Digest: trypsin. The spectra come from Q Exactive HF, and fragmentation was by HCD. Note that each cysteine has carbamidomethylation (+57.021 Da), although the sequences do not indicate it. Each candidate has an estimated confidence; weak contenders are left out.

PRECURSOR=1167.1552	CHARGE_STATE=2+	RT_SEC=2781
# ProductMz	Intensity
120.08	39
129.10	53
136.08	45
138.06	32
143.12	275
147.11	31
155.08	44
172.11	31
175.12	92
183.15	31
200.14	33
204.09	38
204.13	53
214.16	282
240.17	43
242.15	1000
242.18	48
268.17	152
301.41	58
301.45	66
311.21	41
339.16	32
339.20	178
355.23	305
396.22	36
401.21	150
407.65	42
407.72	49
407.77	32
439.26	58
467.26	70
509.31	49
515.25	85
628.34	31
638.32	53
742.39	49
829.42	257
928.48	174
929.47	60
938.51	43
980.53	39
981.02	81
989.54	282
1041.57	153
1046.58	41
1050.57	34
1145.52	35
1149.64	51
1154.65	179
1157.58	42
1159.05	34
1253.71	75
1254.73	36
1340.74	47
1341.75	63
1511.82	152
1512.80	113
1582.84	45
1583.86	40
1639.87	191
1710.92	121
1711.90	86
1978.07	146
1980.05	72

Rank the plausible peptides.
1. IALPDLAGAGNSVLLVSNLNPER 0.90

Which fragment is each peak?
y1 = 175.12, internal LAG = 242.15, y3 = 401.21, y4 = 515.25, y5 = 628.34, y6 = 742.39, y7 = 829.42, y8 = 928.48, y9 = 1041.57, y10 = 1154.65, y11 = 1253.71, y12 = 1340.74, y12+i = 1341.75, y14 = 1511.82, y15 = 1582.84, y16 = 1639.87, y17 = 1710.92